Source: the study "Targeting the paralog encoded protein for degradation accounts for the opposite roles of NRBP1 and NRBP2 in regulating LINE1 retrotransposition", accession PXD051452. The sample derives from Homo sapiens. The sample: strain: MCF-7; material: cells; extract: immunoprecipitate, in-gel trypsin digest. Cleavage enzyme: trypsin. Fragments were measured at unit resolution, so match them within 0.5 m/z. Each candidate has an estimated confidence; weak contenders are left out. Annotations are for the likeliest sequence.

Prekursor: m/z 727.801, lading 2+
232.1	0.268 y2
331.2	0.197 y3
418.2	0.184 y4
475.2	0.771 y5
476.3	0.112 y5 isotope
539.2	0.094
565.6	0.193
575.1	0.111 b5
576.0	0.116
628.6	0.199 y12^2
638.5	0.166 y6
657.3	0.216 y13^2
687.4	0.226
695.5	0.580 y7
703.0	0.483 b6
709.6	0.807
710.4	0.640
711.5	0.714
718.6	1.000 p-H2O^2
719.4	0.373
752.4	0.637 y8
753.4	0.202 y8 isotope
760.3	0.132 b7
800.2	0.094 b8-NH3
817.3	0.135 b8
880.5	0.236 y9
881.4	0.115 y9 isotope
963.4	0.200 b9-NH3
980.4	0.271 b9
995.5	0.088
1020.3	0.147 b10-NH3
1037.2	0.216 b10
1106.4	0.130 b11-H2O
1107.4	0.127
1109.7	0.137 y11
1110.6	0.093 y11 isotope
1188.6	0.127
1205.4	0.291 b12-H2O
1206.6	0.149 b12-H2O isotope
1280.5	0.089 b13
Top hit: (+26.02)-DGM(+15.99)DNQGGYGSVGR (85%); or none of these (15%)
PTMs: an acetaldehyde adduct on the N-terminus and oxidation on M3
Calculated mass: 1453.5892 Da
Bond coverage: 12 of 13
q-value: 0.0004
Residues the ladder does not order: D4-N5